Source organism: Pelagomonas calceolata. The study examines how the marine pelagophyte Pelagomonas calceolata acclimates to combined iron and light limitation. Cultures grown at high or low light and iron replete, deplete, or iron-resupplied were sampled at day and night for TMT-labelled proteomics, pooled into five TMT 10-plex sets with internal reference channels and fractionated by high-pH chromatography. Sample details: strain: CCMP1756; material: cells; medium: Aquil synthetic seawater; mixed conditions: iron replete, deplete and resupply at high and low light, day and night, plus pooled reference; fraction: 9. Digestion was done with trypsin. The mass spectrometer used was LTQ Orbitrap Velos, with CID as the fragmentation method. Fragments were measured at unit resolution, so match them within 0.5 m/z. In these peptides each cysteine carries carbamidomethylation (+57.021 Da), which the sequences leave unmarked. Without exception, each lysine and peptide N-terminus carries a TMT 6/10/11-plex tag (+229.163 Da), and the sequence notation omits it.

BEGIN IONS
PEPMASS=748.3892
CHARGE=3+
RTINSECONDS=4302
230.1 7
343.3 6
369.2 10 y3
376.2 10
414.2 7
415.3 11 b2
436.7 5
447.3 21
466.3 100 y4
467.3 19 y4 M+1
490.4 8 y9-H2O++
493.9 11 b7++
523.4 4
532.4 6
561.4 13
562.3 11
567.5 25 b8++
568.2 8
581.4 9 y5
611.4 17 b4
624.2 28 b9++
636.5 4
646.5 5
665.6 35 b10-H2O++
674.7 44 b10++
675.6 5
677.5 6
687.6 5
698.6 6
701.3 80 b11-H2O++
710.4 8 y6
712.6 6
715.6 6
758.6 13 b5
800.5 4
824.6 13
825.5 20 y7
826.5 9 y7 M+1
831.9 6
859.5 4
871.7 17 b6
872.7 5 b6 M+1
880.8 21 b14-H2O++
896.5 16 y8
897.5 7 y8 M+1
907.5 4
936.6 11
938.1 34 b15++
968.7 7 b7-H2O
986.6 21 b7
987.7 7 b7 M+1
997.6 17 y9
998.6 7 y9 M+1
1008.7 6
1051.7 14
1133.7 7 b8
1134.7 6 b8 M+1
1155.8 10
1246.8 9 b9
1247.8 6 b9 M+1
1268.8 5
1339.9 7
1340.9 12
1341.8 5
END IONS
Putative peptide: GQPVFLDFLTADEDPPPR
Confidence: confident
Lower-ranked matches: none
Mods: only the fixed ones
Elemental formula: C100[13C]4H156N23[15N]O31
Calculated monoisotopic mass: 2242.1473 Da
Explained intensity: 72%
From protein: Ion transport domain-containing protein (PCAL00307_LOCUS135, A0A7S4E2C7)
Position in protein: 460-477
Protein's organism: Pelagomonas calceolata
Measured neutral mass: 2242.146 Da